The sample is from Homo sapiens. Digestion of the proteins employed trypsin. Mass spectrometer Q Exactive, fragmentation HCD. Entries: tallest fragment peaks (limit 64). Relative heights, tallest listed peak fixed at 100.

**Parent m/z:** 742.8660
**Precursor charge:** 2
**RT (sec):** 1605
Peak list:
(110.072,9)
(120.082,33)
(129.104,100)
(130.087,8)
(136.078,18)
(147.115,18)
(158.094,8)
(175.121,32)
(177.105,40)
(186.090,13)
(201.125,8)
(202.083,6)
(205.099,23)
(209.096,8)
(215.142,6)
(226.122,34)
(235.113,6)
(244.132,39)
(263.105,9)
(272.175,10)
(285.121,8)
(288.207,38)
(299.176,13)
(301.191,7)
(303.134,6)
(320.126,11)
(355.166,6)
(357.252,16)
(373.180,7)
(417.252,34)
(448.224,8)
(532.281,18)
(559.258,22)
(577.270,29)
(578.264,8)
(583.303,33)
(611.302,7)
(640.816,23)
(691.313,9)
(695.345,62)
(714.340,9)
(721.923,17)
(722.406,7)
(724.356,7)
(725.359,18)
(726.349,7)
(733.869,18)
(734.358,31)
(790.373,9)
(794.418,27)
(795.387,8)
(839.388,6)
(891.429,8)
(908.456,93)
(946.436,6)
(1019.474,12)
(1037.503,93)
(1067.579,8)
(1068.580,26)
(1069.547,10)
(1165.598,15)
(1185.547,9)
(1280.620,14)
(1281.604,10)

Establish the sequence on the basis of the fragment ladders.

Neutral precursor mass: 1483.717 Da, from m/z 742.8660 at charge 2+.

The y ladder begins at 19.018 (water plus a proton) and is read from the C-terminus:
y1 175.121: +156.103 = R
y2 288.207: +113.086 = L/I
y3 417.252: +129.045 = E
y4 532.281: +115.029 = D
y5 695.345: +163.064 = Y
y6 794.418: +99.073 = V
y7 908.456: +114.038 = N
y8 1037.503: +129.047 = E
y9 1165.598: +128.095 = K
y10 1280.620: +115.022 = D
How far from the last y ion to MH+? 204.10 = a gap (could be F + G, in either order)

b series, read from the N-terminus, beginning at a proton (1.007):
b2 205.099: +204.092 = a gap (could be F + G, in either order)
b3 320.126: +115.027 = D
b4 448.224: +128.098 = K
b5 577.270: +129.046 = E
b6 691.313: +114.043 = N
b7 790.373: +99.060 = V

The steps fix [204.092 Da]DKENVYDELR, where a mass stands for residues that they leave open. Leu and Ile weigh the same, so both are written L.

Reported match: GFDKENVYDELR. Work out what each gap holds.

204.092 = GF (calculated 204.090)
Whole peptide: calculated 1483.694 Da, measured 1483.717.

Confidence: 99%
Identified fragments: {"y1": 175.121, "y2": 288.207, "y3": 417.252, "y4": 532.281, "y5": 695.345, "y6": 794.418, "y7": 908.456, "y8": 1037.503, "y9": 1165.598, "y9^2": 583.303, "y10": 1280.620, "y10^2": 640.816, "b2": 205.099, "b3": 320.126, "b4": 448.224, "b5": 577.270, "b6": 691.313, "b7": 790.373, "y1-NH3": 158.094, "y7-NH3": 891.429, "b5-H2O": 559.258, "a2": 177.105, "p-NH3^2": 734.358, "internal DK": 244.132, "internal FD": 263.105, "Imm-F": 120.082, "Imm-Y": 136.078}